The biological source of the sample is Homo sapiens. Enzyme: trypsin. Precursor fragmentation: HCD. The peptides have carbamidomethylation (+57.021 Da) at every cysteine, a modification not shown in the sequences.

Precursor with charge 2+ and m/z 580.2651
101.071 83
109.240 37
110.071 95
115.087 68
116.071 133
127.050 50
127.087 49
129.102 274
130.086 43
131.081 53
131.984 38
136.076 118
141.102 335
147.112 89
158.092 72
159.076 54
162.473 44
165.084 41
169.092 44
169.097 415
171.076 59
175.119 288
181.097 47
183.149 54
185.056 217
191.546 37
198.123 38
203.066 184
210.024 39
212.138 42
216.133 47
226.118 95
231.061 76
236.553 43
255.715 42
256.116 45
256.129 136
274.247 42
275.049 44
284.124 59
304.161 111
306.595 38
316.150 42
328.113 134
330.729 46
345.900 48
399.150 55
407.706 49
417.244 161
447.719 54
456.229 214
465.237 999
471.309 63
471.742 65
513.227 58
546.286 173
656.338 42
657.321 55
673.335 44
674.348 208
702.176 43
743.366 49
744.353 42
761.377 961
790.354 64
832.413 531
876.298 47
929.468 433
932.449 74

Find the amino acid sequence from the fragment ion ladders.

Charge 2+ and m/z 580.2651 put the neutral mass of the precursor at 1158.516 Da.

Start at 19.018 (water plus a proton) and follow the y series from the C-terminus:
y1 175.119: +156.101 = R
y2 304.161: +129.042 = E
y3 417.244: +113.083 = L/I
y4 546.286: +129.042 = E
y5 674.348: +128.062 = Q
y6 761.377: +87.029 = S
y7 832.413: +71.036 = A
y8 929.468: +97.055 = P
The gap from the last y ion to the whole peptide (MH+) is 230.05, which corresponds to tentatively D + D

b ladder from the N-terminus, baseline proton = 1.007:
b2 231.061: +230.054 = tentatively D + D
b3 328.113: +97.052 = P
b4 399.150: +71.037 = A

These steps get as far as {230.054}PASQELER, leaving the gaps open. Any L could be I.

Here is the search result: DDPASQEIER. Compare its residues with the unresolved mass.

The gap of 230.054 is DD, calculated 230.054.
Calculated mass 1158.515 Da; observed 1158.516 Da.

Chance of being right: 0.99
Assignments:
101.071  imm Q
131.081  internal-AS-CO
141.102  internal-PA-CO
158.092  y1-NH3
159.076  internal-AS
169.097  internal-PA
175.119  y1
203.066  a2
231.061  b2
256.129  internal-PAS
284.124  internal-DPA
304.161  y2
328.113  b3
399.150  b4
407.706  y7-H2O++
417.244  y3
456.229  y8-H2O++
465.237  y8++
513.227  internal-PASQE
546.286  y4
656.338  y5-H2O
657.321  y5-NH3
674.348  y5
743.366  y6-H2O
744.353  y6-NH3
761.377  y6
832.413  y7
929.468  y8